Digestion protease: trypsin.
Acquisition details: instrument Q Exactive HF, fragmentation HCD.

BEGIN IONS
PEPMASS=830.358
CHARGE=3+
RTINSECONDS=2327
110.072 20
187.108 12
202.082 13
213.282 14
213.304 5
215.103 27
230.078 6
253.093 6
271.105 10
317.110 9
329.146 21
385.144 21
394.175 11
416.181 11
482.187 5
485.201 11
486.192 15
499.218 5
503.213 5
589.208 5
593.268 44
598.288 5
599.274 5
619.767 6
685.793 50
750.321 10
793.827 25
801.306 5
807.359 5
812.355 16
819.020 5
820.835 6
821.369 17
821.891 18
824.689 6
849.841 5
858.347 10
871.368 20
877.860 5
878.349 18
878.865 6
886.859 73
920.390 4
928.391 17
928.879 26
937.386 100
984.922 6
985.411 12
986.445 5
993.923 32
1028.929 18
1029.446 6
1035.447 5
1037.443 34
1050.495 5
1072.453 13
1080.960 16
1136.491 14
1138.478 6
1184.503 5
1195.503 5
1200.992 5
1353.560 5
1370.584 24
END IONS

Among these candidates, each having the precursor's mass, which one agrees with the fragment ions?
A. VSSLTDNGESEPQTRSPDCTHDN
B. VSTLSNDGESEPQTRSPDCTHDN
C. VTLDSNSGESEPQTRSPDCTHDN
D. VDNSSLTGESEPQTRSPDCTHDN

It's D: VDNSSLTGESEPQTRSPDCTHDN. Matched b and y ions: 11 for A, 11 for B, 10 for C and 18 for D.

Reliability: almost certain
Marked peaks:
| m/z | ion |
|---|---|
| 110.072 | imm. H |
| 187.108 | a2 |
| 202.082 | internal-NS |
| 215.103 | b2 |
| 230.078 | y2-H2O |
| 253.093 | internal-HD |
| 317.110 | internal-DNS |
| 329.146 | b3 |
| 385.144 | y3 |
| 416.181 | b4 |
| 485.201 | b5-H2O |
| 486.192 | y4 |
| 503.213 | b5 |
| 589.208 | y5 |
| 598.288 | b6-H2O |
| 599.274 | b6-NH3 |
| 685.793 | y12^2+ |
| 750.321 | y13^2+ |
| 793.827 | y14^2+ |
| 824.689 | prec-NH3^3+ |
| 849.841 | y15-NH3^2+ |
| 858.347 | y15^2+ |
| 877.860 | y16-H2O^2+ |
| 878.349 | y16-NH3^2+ |
| 886.859 | y16^2+ |
| 928.391 | y17-H2O^2+ |
| 928.879 | y17-NH3^2+ |
| 937.386 | y17^2+ |
| 984.922 | y18-H2O^2+ |
| 985.411 | y18-NH3^2+ |
| 993.923 | y18^2+ |
| 1028.929 | y19-NH3^2+ |
| 1037.443 | y19^2+ |
| 1072.453 | y20-NH3^2+ |
| 1080.960 | y20^2+ |
| 1195.503 | y22^2+ |
| 1353.560 | y12-NH3 |
| 1370.584 | y12 |